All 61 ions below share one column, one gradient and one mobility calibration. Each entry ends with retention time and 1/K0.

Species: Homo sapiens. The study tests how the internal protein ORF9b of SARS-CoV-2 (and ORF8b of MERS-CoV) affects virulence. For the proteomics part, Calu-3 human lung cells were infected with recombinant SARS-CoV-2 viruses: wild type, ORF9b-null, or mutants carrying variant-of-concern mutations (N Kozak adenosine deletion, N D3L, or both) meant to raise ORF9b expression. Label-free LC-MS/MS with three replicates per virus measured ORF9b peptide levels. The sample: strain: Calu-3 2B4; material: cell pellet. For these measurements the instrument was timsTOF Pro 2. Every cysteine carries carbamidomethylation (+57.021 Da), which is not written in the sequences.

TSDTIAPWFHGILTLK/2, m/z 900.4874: 48.7 min, 1/K0 1.151
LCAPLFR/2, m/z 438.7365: 32.1 min, 1/K0 0.835
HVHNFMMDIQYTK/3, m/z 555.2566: 29.7 min, 1/K0 0.839
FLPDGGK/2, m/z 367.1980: 14.9 min, 1/K0 0.727
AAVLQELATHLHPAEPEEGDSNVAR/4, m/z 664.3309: 38.6 min, 1/K0 0.956
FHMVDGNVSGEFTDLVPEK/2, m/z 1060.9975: 42.0 min, 1/K0 1.217
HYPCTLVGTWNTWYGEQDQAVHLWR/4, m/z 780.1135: 46.1 min, 1/K0 1.008
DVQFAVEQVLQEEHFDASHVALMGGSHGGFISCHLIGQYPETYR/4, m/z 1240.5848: 50.2 min, 1/K0 1.262
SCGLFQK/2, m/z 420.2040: 17.1 min, 1/K0 0.766
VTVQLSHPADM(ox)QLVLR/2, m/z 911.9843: 33.6 min, 1/K0 1.149
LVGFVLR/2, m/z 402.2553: 35.7 min, 1/K0 0.764
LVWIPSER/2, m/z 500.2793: 35.3 min, 1/K0 0.831
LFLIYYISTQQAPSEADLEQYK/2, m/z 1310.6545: 51.4 min, 1/K0 1.352
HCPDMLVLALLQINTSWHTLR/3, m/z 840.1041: 53.6 min, 1/K0 1.112
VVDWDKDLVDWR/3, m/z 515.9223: 41.7 min, 1/K0 0.803
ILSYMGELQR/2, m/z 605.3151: 34.6 min, 1/K0 0.910
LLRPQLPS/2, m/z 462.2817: 29.3 min, 1/K0 0.803
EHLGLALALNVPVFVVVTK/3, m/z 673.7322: 52.9 min, 1/K0 0.877
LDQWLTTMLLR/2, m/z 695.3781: 50.9 min, 1/K0 0.999
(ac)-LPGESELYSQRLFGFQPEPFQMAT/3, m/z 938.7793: 46.9 min, 1/K0 0.998
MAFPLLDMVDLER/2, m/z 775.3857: 54.8 min, 1/K0 1.035
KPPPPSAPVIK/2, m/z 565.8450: 15.3 min, 1/K0 0.853
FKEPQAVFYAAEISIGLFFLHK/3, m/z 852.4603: 56.1 min, 1/K0 1.089
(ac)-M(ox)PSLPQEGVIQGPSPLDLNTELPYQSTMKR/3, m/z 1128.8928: 57.3 min, 1/K0 1.133
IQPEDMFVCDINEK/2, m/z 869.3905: 40.9 min, 1/K0 1.086
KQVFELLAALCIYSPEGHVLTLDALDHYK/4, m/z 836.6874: 52.4 min, 1/K0 1.053
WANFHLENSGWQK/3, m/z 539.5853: 33.9 min, 1/K0 0.798
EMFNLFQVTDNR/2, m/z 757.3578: 46.3 min, 1/K0 1.016
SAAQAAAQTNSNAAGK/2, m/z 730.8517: 9.2 min, 1/K0 0.962
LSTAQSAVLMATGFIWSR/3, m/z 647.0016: 53.2 min, 1/K0 0.930
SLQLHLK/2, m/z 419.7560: 19.4 min, 1/K0 0.794
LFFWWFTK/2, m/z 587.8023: 54.1 min, 1/K0 0.885
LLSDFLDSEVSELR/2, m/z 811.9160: 49.7 min, 1/K0 1.058
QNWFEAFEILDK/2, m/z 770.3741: 52.9 min, 1/K0 1.019
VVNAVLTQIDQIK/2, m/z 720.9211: 40.6 min, 1/K0 1.066
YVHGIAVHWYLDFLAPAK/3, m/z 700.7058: 46.8 min, 1/K0 0.973
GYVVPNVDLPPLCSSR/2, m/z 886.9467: 44.1 min, 1/K0 1.111
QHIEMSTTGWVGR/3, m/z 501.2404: 27.5 min, 1/K0 0.807
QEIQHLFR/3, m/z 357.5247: 22.0 min, 1/K0 0.727
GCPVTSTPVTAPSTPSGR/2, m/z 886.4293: 25.0 min, 1/K0 1.056
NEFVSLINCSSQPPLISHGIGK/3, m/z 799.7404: 43.5 min, 1/K0 1.032
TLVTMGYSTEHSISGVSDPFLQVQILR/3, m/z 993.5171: 50.1 min, 1/K0 1.152
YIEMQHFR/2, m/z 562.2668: 20.9 min, 1/K0 0.882
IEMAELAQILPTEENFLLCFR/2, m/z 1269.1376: 58.2 min, 1/K0 1.304
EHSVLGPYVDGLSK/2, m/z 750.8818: 33.9 min, 1/K0 1.005
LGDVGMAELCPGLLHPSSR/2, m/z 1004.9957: 40.8 min, 1/K0 1.217
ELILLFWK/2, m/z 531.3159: 52.1 min, 1/K0 0.856
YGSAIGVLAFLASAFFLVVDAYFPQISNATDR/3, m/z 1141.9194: 58.7 min, 1/K0 1.152
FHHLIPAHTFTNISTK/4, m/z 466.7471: 25.0 min, 1/K0 0.804
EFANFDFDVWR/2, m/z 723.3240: 49.4 min, 1/K0 0.976
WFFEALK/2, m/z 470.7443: 44.0 min, 1/K0 0.807
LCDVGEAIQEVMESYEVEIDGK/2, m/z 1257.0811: 56.1 min, 1/K0 1.292
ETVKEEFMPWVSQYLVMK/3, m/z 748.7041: 50.4 min, 1/K0 0.889
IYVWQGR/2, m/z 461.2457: 26.9 min, 1/K0 0.790
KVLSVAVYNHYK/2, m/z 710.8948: 19.7 min, 1/K0 1.014
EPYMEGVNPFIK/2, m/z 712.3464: 40.9 min, 1/K0 0.990
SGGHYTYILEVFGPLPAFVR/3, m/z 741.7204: 52.8 min, 1/K0 0.917
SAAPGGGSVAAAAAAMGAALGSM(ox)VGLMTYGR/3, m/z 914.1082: 51.6 min, 1/K0 1.054
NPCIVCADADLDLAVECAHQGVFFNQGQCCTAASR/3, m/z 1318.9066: 46.7 min, 1/K0 1.227
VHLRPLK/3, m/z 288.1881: 9.9 min, 1/K0 0.671
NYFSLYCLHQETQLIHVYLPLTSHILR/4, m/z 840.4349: 51.2 min, 1/K0 1.049